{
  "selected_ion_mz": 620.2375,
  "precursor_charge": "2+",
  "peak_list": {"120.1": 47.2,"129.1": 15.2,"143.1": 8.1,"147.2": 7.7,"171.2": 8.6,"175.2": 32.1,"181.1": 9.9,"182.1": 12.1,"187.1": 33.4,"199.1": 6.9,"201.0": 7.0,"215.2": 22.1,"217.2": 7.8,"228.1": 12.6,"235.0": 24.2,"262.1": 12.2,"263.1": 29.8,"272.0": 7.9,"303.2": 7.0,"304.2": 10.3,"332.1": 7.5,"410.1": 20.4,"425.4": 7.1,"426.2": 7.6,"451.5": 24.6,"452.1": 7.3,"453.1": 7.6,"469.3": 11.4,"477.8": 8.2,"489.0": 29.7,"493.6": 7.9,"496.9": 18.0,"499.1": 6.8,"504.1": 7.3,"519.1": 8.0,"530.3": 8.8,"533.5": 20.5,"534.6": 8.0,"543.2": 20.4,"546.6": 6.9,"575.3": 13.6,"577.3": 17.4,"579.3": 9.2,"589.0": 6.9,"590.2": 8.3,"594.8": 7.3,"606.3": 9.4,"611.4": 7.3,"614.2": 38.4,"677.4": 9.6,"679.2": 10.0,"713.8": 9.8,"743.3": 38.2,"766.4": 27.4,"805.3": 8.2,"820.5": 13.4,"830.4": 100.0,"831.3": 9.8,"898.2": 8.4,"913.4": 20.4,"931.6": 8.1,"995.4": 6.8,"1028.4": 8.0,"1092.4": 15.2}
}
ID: FDM[Oxidation]SEYM[Oxidation]ER - confident, 99%
PTMs: oxidation on M3 and oxidation on M7 | Molecular formula: C51H74N12O20S2 | Calculated mass: 1238.4584 Da | Cleavages seen: 7 of 8 | Order not fixed by the main ion series: Y6-M7
Fragment assignments: y1 = 175.2, a2 = 235.0, b2 = 263.1, y2 = 304.2, b3 = 410.1, y8++ = 546.6, precursor-H2O++ = 611.4, y4 = 614.2, y5 = 743.3, y6 = 830.4, y6 13C = 831.3, y8 = 1092.4

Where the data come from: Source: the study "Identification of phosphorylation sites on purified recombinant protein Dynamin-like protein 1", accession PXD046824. organism=Homo sapiens. Sample details: material: purified recombinant Drp1 protein; extract: in-gel trypsin digest. Instrument for these spectra: Orbitrap Fusion. Fragment tolerance: 0.5 m/z.